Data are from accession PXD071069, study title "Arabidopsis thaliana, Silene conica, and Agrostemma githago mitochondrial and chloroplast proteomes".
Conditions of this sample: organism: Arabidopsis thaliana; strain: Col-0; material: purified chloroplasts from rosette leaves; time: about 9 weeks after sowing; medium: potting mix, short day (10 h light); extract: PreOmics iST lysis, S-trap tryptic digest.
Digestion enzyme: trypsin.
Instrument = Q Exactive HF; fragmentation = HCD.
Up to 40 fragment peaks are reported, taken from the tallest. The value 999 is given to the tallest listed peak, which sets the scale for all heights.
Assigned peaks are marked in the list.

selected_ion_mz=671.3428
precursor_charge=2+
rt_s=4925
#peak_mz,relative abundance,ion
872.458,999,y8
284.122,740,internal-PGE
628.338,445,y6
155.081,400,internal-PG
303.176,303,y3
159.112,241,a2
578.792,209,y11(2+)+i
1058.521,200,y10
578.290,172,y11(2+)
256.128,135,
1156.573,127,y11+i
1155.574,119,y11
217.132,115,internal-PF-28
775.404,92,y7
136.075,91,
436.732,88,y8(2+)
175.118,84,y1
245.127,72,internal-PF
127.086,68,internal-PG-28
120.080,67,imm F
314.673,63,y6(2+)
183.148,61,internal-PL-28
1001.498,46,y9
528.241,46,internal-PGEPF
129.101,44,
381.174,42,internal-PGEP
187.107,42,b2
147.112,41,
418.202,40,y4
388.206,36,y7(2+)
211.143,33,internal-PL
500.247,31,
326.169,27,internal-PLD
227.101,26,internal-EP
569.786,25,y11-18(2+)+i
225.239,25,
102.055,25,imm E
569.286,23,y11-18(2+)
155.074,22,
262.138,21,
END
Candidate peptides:
- SVPGEPFPLDGAR (0.99)
Calculated mass: 1340.6725 Da
Share of listed intensity explained: 93%
Cleavages seen: 9 of 12
Observed mass: 1340.671 Da
Order not fixed by the main ion series: S1-V2, P8-L9, G11-A12